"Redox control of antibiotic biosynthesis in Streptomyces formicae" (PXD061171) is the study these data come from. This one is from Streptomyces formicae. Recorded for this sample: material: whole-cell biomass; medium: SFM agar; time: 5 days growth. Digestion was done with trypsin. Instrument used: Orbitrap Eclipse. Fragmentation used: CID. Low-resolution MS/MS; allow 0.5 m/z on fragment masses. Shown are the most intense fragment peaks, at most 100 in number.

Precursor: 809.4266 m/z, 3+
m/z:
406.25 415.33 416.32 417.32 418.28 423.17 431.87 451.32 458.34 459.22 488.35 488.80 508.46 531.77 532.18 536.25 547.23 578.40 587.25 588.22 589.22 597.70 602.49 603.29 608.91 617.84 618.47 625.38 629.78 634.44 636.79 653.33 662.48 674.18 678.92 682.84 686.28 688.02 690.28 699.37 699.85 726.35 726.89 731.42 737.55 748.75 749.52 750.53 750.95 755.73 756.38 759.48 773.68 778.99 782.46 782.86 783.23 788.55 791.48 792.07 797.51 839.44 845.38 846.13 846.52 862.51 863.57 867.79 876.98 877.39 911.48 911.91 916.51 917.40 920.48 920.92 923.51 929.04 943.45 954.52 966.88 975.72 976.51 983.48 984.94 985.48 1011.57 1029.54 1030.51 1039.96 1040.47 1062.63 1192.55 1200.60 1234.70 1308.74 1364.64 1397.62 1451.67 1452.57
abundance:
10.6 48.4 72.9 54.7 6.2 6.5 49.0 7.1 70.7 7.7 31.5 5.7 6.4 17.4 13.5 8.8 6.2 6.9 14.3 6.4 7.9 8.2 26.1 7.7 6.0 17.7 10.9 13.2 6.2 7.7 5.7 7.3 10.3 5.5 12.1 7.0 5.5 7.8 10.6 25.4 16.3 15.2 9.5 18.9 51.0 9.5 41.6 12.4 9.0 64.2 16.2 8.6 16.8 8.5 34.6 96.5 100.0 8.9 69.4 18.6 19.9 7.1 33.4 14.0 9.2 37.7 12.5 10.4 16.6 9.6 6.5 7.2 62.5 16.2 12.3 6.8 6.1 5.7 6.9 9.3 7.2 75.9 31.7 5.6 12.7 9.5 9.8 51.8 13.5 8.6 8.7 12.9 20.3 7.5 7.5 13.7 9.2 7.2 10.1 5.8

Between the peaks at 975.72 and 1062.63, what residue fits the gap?
The gap amounts to 86.91; the matching residue is serine (S) at residue mass 87.03.

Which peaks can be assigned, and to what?
- 458.34: y3
- 587.25: y4
- 731.42: y6
- 845.38: y7
- 916.51: y8
- 1029.54: y9
- 1192.55: y10
- 625.38: y11²⁺
- 1364.64: y12
- 682.84: y12²⁺
- 1451.67: y13
- 726.35: y13²⁺
- 783.23: y14²⁺
- 406.25: b1
- 602.49: b3
- 749.52: b4
- 862.51: b5
- 975.72: b6
- 1062.63: b7
- 1234.70: b9
- 617.84: b9²⁺
- 699.37: b10²⁺
- 791.48: b12²⁺
- 876.98: b14²⁺
- 920.48: b15²⁺
- 984.94: b16²⁺
- 608.91: b9-H2O²⁺
- 459.22: y3 13C
- 588.22: y4 13C
- 750.53: b4 13C
- 863.57: b5 13C
- 917.40: y8 13C
- 1030.51: y9 13C
- 1452.57: y13 13C

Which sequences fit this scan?
(tmtpro)-TPVFLLSDGYLANGSEPWR
Estimated confidence: near certain, 99%

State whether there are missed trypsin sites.
Missed sites: 0.

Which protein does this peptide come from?
2-oxoacid:acceptor oxidoreductase subunit alpha (J4032_03500, A0ABY3WG69), residues 429 to 447 (other genes whose proteins hold it: 1).

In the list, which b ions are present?
b1, b3, b4, b5, b6, b7, b9, b10, b12, b14, b15 and b16.

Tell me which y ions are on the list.
y3, y4, y6, y7, y8, y9, y10, y11, y12, y13 and y14.